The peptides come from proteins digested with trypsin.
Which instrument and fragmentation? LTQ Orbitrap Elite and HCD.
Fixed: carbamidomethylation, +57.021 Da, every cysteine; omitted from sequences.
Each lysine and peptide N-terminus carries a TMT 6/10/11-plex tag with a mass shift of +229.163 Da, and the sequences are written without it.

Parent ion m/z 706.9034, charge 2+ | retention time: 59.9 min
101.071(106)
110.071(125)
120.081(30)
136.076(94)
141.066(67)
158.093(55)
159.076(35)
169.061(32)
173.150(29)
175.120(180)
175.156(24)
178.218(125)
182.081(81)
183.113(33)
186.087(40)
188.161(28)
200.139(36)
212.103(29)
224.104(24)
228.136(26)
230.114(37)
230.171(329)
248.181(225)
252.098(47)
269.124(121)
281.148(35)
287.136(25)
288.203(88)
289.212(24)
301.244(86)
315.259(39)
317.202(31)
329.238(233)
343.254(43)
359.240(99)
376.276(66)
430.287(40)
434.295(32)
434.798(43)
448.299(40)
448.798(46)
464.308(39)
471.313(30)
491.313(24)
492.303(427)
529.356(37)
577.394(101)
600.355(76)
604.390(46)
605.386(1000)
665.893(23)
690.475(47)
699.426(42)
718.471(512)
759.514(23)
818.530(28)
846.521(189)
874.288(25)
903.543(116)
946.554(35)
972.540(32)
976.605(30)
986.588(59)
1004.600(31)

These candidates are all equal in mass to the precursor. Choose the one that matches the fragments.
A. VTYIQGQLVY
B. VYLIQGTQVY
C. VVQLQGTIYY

VYLIQGTQVY, option B.

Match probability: 99%
Assigned peaks: 182.081 is y1, 281.148 is y2, 329.238 is b1, 492.303 is b2, 605.386 is b3, 718.471 is b4, 846.521 is b5, 903.543 is b6, 1004.600 is b7, 986.588 is b7-H2O, 301.244 is a1, 464.308 is a2, 577.394 is a3, 690.475 is a4, 818.530 is a5, 976.605 is a7, 141.066 is int(GT-H2O), 158.093 is int(QG-CO), 159.076 is int(GT), 186.087 is int(QG), 200.139 is int(QV-CO), 212.103 is int(TQ-H2O), 228.136 is int(QV), 230.114 is int(TQ), 269.124 is int(QGT-H2O), 287.136 is int(QGT), 101.071 is immonium Q, 136.076 is immonium Y, 230.171 is cleaved tag